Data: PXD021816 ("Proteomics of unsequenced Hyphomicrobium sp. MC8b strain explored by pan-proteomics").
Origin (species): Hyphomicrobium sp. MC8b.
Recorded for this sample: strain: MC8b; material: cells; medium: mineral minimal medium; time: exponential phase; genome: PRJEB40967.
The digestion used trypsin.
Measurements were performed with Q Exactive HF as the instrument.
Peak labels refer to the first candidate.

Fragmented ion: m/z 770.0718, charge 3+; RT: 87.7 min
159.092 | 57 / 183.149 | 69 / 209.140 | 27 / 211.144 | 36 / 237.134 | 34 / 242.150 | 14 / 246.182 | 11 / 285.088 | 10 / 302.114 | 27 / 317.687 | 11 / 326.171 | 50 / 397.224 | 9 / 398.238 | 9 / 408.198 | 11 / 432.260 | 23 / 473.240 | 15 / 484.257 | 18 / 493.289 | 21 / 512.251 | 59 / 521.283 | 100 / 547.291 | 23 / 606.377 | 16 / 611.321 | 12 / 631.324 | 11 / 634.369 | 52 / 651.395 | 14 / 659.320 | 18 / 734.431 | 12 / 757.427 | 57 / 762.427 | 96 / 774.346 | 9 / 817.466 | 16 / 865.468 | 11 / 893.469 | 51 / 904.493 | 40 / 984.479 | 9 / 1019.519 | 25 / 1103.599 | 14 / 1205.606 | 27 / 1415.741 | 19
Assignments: nothing assigned
Plausible peptides: no reliable match
Measured neutral mass: 2307.194 Da